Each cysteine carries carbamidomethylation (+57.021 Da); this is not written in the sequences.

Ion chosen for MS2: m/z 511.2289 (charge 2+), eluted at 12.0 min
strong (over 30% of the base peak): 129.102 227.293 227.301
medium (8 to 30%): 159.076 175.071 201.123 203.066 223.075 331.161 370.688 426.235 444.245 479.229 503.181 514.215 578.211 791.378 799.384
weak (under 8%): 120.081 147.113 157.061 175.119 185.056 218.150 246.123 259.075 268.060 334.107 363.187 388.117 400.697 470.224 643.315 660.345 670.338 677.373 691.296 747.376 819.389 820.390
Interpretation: SDKLPEEM(ox)G
Probability: 99%
PTMs: oxidation on M8; Molecular formula: C41H68N10O18S; Calculated monoisotopic mass: 1020.4434 Da; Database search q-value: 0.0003; Organism: Homo sapiens; Measured neutral mass: 1020.443 Da; Termini: one end was not made by the enzyme; Order not fixed by the main ion series: S1-D2, P5-E6, M8-G9
Labelled peaks:
223.075  y2 +M(ox)G
578.211  y5 +PEE
691.296  y6 +L
819.389  y7 +K
203.066  b2 +SD
331.161  b3 +K
444.245  b4 +L
670.338  b6 +PE
799.384  b7 +E
159.076  y2-CH4SO
334.107  y3-H2O
514.215  y5-CH4SO
185.056  b2-H2O
426.235  b4-H2O
175.071  a2
479.229  prec-CH4SO++
503.181  internal PEEM(ox)
820.390  y7 isotope

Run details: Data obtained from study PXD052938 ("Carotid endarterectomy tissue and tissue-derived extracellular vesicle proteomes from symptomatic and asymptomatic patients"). organism=Homo sapiens. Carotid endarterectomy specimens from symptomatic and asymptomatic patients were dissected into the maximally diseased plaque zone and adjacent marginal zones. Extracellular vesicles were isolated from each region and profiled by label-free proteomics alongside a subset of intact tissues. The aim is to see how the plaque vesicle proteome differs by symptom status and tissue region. Cleaved with trypsin. Acquisition details: instrument Orbitrap Exploris 480, fragmentation HCD.